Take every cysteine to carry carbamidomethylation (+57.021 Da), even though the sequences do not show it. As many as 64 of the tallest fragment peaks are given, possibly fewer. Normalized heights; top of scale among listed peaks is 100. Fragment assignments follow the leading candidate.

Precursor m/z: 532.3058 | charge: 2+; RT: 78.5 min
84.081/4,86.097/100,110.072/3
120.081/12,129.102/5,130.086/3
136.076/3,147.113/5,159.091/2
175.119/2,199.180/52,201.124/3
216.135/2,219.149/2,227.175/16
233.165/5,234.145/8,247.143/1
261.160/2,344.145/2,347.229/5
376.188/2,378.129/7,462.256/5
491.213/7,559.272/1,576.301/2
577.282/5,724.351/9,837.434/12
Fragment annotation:
147.113 y(1) +K
234.145 y(2) +S
347.229 y(3) +L
462.256 y(4) +D
577.282 y(5) +D
724.351 y(6) +F
837.434 y(7) +I
227.175 b(2) +LI
129.102 y(1)-H2O
130.086 y(1)-NH3
216.135 y(2)-H2O
559.272 y(5)-H2O
199.180 a(2)
201.124 int. LS
233.165 int. IF-CO
261.160 int. IF
344.145 int. DDL
376.188 int. IFD
378.129 int. FDD
491.213 int. IFDD
84.081 imm. K-NH3
86.097 imm. L/I
120.081 imm. F
Ranked matches: {"LIIFDDLSK": "99%"}
Mods: none; Elemental formula: C50H82N10O15; Share of listed intensity explained: 95%; From protein: ATP synthase subunit alpha (PANT1444_LOCUS12578, A0A7S0HS29); Location: 317-325; Organism: Phaeocystis antarctica; Residues the ladder does not order: none

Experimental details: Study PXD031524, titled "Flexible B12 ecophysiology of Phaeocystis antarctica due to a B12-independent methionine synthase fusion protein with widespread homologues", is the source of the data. The sample under study is from Phaeocystis antarctica. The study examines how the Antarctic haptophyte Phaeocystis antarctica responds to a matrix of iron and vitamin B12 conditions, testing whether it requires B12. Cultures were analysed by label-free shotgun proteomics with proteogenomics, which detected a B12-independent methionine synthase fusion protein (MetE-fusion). The sample was digested using trypsin. Spectra from Q Exactive.